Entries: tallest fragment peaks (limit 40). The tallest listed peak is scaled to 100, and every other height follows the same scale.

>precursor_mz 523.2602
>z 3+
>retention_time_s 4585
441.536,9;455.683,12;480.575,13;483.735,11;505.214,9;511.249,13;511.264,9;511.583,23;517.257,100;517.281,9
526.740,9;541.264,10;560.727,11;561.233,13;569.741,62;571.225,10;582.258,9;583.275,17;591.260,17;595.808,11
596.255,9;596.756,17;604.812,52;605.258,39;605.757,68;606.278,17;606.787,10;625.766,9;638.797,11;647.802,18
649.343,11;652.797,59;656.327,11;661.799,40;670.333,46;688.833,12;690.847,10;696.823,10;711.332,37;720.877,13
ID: EVMPSIQSLDALVK with a calcium ion in place of two protons (+37.947 Da) (unlocalised)
Estimated confidence: possible, 40%
Measured neutral mass: 1566.759 Da
Marked peaks: 583.275 is y5; 604.812 is y11^2+; 670.333 is y12^2+; 595.808 is y11-18^2+; 517.257 is prec-18^3+

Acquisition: Species sampled: Homo sapiens. Proteomic and phosphoproteomic profiling of esophagogastric junction adenocarcinoma tumors and paired normal adjacent tissues from patients. The design supports tumor versus normal adjacent tissue comparisons and comparison of proteomic subtypes among tumors. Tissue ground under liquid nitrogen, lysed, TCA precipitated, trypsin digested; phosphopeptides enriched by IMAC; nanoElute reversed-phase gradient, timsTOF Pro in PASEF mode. Sample conditions: material: esophagogastric junction tissue. Protein digestion was performed with trypsin.